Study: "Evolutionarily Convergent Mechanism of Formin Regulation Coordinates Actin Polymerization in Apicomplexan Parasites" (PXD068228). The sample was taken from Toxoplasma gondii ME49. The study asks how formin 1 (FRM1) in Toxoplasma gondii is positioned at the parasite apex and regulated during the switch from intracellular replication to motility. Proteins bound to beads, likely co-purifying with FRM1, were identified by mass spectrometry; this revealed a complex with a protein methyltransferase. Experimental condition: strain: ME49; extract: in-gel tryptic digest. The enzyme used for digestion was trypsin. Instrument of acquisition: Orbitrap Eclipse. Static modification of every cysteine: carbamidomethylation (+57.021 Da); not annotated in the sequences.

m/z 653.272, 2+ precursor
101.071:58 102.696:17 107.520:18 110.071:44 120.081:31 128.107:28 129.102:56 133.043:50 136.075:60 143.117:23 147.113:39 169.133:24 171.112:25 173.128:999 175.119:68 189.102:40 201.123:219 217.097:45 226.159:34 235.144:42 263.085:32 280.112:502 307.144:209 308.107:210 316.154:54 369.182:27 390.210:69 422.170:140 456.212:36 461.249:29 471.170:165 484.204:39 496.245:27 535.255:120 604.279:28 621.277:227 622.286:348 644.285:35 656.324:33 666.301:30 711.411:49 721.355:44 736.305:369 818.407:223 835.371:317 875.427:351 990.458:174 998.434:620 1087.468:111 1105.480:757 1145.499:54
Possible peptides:
1. CFYVDCAGTGR [secure, 99%]
Formula: C54H80N16O18S2 | Theoretical neutral mass: 1304.5278 Da | Explained intensity: 38% | Backbone bonds with an ion: 8 of 10 | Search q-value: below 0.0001 | Taxon: Toxoplasma gondii
Explained peaks:
imm F 120.081
a1 133.043
imm Y 136.075
y1 175.119
a2 280.112
b2 308.107
y4 390.210
y5 461.249
b3 471.170
y6 621.277
y7 736.305
y8 835.371
y9 998.434
y10 1145.499
Looks chimeric with: TVDDGPVSLDCK, charge 2, m/z 653.30; its peaks: y1 147.113, b2 201.123, y2 307.144, y3 422.170, y4 535.255, y5 622.286, y6 721.355, y7 818.407, y8 875.427, y9 990.458, y10 1105.480